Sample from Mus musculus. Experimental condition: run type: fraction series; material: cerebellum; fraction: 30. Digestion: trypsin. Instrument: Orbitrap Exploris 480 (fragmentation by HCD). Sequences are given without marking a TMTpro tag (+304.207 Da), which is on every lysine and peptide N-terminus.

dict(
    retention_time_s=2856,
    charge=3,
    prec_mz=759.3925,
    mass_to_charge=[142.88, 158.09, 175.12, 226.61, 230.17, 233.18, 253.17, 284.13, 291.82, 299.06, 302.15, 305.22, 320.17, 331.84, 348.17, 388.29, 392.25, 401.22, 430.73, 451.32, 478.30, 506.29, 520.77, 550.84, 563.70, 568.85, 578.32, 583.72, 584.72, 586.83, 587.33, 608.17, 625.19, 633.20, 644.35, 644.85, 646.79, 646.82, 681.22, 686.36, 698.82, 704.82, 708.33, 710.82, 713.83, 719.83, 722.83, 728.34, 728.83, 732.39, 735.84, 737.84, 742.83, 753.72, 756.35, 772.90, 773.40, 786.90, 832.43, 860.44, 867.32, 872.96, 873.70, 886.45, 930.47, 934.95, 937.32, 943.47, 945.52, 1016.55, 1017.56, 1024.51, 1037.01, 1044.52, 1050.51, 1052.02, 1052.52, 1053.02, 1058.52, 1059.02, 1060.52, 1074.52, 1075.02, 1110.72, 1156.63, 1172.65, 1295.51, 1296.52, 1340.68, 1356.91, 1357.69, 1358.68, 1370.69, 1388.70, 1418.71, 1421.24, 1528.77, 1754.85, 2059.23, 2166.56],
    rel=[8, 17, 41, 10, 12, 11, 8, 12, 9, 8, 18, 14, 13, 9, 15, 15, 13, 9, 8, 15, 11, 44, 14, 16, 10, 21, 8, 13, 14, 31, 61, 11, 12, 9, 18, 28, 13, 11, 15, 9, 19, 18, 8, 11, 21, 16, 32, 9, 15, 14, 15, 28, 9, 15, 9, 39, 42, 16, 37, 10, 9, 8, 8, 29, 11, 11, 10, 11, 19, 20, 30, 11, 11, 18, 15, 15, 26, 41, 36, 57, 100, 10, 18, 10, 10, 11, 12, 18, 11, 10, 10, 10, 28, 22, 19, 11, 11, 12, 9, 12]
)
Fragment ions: 175.12 (y1), 832.43 (y9), 945.52 (y10), 1016.55 (y11), 1172.65 (y12), 586.83 (y12++), 644.35 (y13++), 772.90 (y16++), 392.25 (b1), 506.29 (b2), 732.39 (b4), 860.44 (b6), 786.90 (b13++), 886.45 (b15++), 158.09 (y1-NH3), 302.15 (y3-NH3), 401.22 (y4-NH3), 686.36 (y7-H2O), 578.32 (y12-NH3++), 1754.85 (b15-NH3), 478.30 (a2), 753.72 (parent-NH3+++), 284.13 (int PEG), 305.22 (whole tag), 644.85 (y13++ M+1), 773.40 (y16++ M+1)
Candidate peptides:
1. SNPEGAEDRALGAQASVGSR (prob. 0.99)
PTMs: only the fixed ones
Formula: C86[13C]7H155N29[15N]2O35
Error: +3.5 ppm
Matched intensity: 30%
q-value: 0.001
Taxon: Mus musculus
Precursor neutral mass: 2275.156 Da